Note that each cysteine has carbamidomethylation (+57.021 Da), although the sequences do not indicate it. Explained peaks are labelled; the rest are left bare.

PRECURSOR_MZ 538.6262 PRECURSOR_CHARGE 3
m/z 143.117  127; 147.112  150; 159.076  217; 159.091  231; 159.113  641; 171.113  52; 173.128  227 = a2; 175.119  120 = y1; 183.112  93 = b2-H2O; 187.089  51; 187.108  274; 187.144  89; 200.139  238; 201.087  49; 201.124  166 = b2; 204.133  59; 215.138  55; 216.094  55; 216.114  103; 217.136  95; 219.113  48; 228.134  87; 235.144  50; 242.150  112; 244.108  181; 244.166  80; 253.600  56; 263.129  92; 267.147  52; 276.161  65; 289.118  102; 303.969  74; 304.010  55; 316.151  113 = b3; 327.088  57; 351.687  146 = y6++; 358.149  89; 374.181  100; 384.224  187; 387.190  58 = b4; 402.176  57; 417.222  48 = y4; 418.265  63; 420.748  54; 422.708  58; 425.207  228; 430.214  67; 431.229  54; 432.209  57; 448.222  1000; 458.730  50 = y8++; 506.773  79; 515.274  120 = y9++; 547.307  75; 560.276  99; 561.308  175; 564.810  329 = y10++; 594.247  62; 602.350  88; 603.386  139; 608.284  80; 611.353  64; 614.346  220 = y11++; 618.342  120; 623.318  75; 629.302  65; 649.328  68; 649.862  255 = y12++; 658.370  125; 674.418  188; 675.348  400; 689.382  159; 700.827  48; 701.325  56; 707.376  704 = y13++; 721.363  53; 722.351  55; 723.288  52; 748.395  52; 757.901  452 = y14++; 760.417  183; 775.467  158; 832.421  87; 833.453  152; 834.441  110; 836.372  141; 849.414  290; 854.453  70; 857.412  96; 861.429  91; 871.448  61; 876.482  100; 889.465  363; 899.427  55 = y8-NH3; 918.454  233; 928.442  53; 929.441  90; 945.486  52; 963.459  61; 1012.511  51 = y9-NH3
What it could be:
1) VTDAVVLVDREQGGR	99%
Molecular formula: C67H116N22O24
Calculated monoisotopic mass: 1612.8533 Da
Explained intensity: 24%
Backbone bonds with an ion: 10 of 14
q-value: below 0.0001
Source protein: Uridine 5'-monophosphate synthase (UMPS, P31754)
Stretches of unproven order: V8-D9, R10-E11, Q12-G14
Further peaks fit a co-eluting peptide: SVEAAAELSAK [z=2] - 147.112 -> y1 | 187.108 -> b2 | 418.265 -> y4 | 547.307 -> y5 | 618.342 -> y6 | 689.382 -> y7 | 760.417 -> y8 | 889.465 -> y9

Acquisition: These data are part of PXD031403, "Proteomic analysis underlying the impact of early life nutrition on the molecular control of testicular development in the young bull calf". The analysed material came from Bos taurus. Peptides were generated by digestion with trypsin. Which instrument and fragmentation? Q Exactive and HCD.